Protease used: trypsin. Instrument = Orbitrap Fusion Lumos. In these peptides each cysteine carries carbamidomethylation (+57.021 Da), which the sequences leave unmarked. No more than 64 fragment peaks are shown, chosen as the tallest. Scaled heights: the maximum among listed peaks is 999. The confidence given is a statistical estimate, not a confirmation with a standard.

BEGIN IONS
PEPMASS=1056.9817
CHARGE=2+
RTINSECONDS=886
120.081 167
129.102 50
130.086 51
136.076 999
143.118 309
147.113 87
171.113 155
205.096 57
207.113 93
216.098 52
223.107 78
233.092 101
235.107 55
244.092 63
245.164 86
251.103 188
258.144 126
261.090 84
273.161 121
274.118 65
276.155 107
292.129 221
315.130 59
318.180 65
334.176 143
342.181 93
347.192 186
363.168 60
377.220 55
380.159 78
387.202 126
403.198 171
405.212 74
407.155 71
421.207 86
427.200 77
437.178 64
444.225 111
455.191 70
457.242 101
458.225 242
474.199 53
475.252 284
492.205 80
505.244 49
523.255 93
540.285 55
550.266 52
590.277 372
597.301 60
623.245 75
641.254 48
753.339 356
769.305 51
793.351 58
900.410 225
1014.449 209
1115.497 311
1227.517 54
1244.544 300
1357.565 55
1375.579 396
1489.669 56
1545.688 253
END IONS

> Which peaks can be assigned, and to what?
147.113 (y1) | 276.155 (y2) | 347.192 (y3) | 475.252 (y4) | 590.277 (y5) | 753.339 (y6) | 900.410 (y7) | 1014.449 (y8) | 1115.497 (y9) | 1244.544 (y10) | 1375.579 (y11) | 1545.688 (y13) | 171.113 (b2) | 334.176 (b3) | 421.207 (b4) | 129.102 (y1-H2O) | 130.086 (y1-NH3) | 258.144 (y2-H2O) | 457.242 (y4-H2O) | 458.225 (y4-NH3) | 1227.517 (y10-NH3) | 1357.565 (y11-H2O) | 403.198 (b4-H2O) | 550.266 (b5-H2O) | 143.118 (a2) | 205.096 (internal FG) | 207.113 (internal SF-CO) | 216.098 (internal TN) | 223.107 (internal YS-CO) | 233.092 (internal YS-H2O) | 235.107 (internal SF) | 244.092 (internal DQ) | 251.103 (internal YS) | 261.090 (internal ME) | 274.118 (internal SFG-H2O) | 292.129 (internal SFG) | 315.130 (internal DQA) | 318.180 (internal FGL) | 363.168 (internal TNF) | 405.212 (internal SFGL) | 407.155 (internal YDQ) | 455.191 (internal YSFG) | 492.205 (internal ETNF) | 120.081 (immonium F) | 136.076 (immonium Y)

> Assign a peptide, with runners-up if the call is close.
#1 GIYSFGLMETNFYDQAEK (secure, 99%)

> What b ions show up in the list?
b2, b3 and b4.